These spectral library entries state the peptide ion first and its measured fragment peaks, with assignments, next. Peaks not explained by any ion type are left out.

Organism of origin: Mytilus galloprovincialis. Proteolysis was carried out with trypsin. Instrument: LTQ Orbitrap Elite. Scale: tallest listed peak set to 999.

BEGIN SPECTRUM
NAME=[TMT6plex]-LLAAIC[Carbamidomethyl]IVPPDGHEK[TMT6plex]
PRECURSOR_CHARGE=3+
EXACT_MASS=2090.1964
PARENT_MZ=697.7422
m/z | intensité | attribution
110.071 | 79 | Imm-H
133.043 | 173 | Imm-C(cam)
230.170 | 285 | cleaved tag
343.255 | 126 | b1
376.275 | 300 | y1
456.337 | 62 | b2
504.224 | 60 | internal PPDGH
505.316 | 210 | y2
527.375 | 436 | b3
598.412 | 999 | b4
699.402 | 243 | y4
711.498 | 545 | b5
814.425 | 114 | y5
871.531 | 395 | b6
911.479 | 172 | y6
1008.530 | 413 | y7
1618.854 | 100 | y13-NH3
END SPECTRUM
Probability: 0.99

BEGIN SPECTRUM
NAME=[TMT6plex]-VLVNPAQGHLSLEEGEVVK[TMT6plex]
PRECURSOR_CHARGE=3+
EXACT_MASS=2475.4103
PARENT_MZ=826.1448
m/z | intensité | attribution
110.070 | 807 | Imm-H
167.093 | 134 | internal GH-CO
187.071 | 32 | internal EG
195.088 | 112 | internal GH
213.159 | 49 | internal LV
230.170 | 627 | cleaved tag
329.239 | 267 | b1
376.275 | 257 | y1
442.323 | 287 | b2
475.344 | 136 | y2
541.391 | 341 | b3
574.414 | 117 | y3
655.433 | 999 | b4
752.492 | 61 | b5
760.478 | 228 | y5
823.526 | 198 | b6
889.520 | 110 | y6
951.582 | 175 | b7
1008.603 | 466 | b8
1018.558 | 147 | y7
1218.680 | 157 | y9
1331.766 | 83 | y10
END SPECTRUM
Probability: 0.99